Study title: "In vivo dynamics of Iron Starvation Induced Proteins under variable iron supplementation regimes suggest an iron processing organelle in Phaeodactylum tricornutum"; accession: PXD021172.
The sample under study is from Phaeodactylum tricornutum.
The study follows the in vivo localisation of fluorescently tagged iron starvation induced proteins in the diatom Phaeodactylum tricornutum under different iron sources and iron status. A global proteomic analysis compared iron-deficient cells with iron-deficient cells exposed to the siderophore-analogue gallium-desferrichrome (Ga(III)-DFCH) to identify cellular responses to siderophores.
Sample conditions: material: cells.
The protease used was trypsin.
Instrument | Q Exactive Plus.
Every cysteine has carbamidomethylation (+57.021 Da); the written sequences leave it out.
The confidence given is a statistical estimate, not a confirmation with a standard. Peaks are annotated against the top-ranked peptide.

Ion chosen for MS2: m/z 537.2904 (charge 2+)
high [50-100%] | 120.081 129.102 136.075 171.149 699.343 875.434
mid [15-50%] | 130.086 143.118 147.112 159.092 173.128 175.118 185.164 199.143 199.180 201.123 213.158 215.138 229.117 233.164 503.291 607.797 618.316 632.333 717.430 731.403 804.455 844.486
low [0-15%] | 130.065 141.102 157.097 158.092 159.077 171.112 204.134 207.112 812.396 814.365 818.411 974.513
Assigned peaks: [(875.434, "y7"), (171.149, "a2"), (175.118, "y1"), (159.092, "Imm-W"), (632.333, "y5"), (503.291, "y4"), (199.143, "b2"), (818.411, "y6"), (158.092, "y1-NH3")]
Interpretation: VVGWELNTR [99%]
Mods: none; Precursor mass error: -0.3 ppm; Matched intensity: 29%; Backbone bonds with an ion: 5 of 8; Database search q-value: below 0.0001; Source protein: THIF-type NAD/FAD binding fold domain-containing protein (PTTT1_LOCUS737, A0A8J9SWX4); Location: 21-29; Precursor neutral mass: 1072.566 Da; Stretches of unproven order: L6-T8